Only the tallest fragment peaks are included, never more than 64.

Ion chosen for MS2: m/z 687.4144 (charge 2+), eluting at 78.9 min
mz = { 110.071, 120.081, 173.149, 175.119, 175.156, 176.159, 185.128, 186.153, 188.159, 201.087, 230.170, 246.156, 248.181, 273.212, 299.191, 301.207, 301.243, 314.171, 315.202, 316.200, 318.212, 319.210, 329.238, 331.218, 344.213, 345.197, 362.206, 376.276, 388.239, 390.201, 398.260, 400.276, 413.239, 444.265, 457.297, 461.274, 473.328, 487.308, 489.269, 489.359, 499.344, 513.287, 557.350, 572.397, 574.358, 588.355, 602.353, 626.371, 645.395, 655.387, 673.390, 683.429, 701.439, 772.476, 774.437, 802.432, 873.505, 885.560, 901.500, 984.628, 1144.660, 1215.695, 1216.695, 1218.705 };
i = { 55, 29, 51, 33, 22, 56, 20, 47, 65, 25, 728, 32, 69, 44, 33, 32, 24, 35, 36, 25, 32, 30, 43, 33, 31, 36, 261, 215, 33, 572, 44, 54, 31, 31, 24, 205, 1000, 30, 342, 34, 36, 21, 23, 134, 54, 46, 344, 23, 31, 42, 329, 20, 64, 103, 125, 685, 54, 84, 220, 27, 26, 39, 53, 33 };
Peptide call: (tmt)-C(cam)VLAEVPK(tmt) (confident)
Mods: a TMT 6/10/11-plex tag on the N-terminus, carbamidomethylation on C1 and a TMT 6/10/11-plex tag on K8
Formula: C56[13C]8H110N12[15N]2O16S
Calculated mass: 1372.8154 Da
Precursor error: -0.8 ppm
Matched intensity: 80%
Observed mass: 1372.814 Da
Stretches of unproven order: none
Identified fragments:
LA internal	185.128
AE internal	201.087
whole tag	230.170
LAE internal	314.171
a1+	362.206
y1+	376.276
b1+	390.201
VLAE internal	413.239
a2+	461.274
y2+	473.328
b2+	489.269
y3+	572.397
a3+	574.358
b3+	602.353
a4+	645.395
b4+	673.390
y4-H2O+	683.429
y4+	701.439
y5+	772.476
a5+	774.437
b5+	802.432
a6+	873.505
y6+	885.560
b6+	901.500
y7+	984.628

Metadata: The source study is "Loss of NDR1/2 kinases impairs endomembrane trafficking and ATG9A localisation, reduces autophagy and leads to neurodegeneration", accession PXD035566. The specimen is from Mus musculus. Sample details: strain: C57BL/6J background; material: hippocampus; time: postnatal day 20; extract: total proteome (phospho-enrichment flow-through), high-pH reversed-phase fraction; tmt mix: 5 control and 5 Ndr1/2 double knockout hippocampi; fraction: high-pH fraction 4. Digestion: trypsin. Acquired on Orbitrap Eclipse with HCD.